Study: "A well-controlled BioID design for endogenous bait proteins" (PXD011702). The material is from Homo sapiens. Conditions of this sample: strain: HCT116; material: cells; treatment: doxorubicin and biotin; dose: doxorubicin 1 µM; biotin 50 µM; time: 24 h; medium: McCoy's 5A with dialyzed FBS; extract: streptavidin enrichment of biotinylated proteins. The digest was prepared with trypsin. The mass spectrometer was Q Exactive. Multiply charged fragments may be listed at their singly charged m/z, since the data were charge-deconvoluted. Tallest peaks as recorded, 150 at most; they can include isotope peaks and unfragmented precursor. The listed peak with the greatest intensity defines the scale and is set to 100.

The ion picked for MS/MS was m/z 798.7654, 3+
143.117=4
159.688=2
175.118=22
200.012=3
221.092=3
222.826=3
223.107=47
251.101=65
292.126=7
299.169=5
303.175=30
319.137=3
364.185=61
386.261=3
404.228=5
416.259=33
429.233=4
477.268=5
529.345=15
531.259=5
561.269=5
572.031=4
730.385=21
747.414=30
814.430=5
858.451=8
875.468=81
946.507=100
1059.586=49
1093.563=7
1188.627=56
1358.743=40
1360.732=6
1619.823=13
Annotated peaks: 175.118 = y1 +R | 303.175 = y2 +Q | 416.259 = y3 +I | 529.345 = y4 +L | 747.414 = y5 +W[+31.9898] | 875.468 = y6 +Q | 946.507 = y7 +A | 1059.586 = y8 +L | 1188.627 = y9 +E | 1358.743 = y11 +GL | 1619.823 = y14 +GGF | 251.101 = b2 +SY | 364.185 = b3 +I | 477.268 = b4 +I | 1093.563 = b12 | 730.385 = y5-NH3 | 858.451 = y6-NH3 | 814.430 = b9-H2O | 223.107 = a2 | 299.169 = IAGG internal | 319.137 = GGFG internal
Sequence: SYIIAGGLGGFGLELAQW[+31.9898]LIQR 0.90
Theoretical neutral mass: 2393.2743 Da
Precursor error: +0.0 ppm
Explained intensity: 93%
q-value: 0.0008
Source protein: Fatty acid synthase (FASN, P49327)
Precursor neutral mass: 2393.274 Da
Residues the ladder does not order: S1-Y2, A5-L8, G9-F11